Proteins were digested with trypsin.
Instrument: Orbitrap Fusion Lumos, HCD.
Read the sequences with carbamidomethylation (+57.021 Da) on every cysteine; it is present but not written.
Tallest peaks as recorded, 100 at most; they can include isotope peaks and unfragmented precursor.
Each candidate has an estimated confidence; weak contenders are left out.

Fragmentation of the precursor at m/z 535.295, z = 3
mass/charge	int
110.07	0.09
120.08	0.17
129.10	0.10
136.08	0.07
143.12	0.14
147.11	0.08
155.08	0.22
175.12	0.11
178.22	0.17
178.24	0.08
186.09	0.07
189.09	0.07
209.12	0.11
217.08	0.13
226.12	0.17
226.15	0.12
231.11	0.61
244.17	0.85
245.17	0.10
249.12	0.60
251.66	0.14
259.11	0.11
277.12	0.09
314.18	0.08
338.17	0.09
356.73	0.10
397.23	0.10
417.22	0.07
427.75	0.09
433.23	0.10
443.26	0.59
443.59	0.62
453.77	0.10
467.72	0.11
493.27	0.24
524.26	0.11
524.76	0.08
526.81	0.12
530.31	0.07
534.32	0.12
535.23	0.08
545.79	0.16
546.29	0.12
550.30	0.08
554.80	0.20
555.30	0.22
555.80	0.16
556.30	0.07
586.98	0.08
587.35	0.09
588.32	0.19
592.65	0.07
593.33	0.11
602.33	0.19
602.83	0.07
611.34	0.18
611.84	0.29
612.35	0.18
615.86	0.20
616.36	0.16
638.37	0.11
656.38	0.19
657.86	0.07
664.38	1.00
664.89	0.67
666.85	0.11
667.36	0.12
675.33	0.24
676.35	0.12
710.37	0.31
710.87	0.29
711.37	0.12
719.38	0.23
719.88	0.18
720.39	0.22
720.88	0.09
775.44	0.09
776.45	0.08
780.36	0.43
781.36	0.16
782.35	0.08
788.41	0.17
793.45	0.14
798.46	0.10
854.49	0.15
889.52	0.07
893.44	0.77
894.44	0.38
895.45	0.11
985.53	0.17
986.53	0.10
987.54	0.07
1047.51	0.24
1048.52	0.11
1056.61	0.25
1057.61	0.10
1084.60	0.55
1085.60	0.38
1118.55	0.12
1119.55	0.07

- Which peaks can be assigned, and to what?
  imm F at 120.08, y1-H2O at 129.10, imm Y at 136.08, y1 at 147.11, y2-H2O at 226.15, y2 at 244.17, y2 isotope at 245.17, a2 at 249.12, b2-H2O at 259.11, b2 at 277.12, b5-H2O(2+) at 338.17, PYR internal at 417.22, y11(3+) at 443.26, y11(3+) isotope at 443.59, PYRI internal at 530.31, y5 at 588.32, y10(2+) at 615.86, y10(2+) isotope at 616.36, y11(2+) at 664.38, y11(2+) isotope at 664.89, b5-H2O at 675.33, b6-H2O at 788.41, y7 at 798.46

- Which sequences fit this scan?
  EFPYRIPLNMVPK (prob. 99%)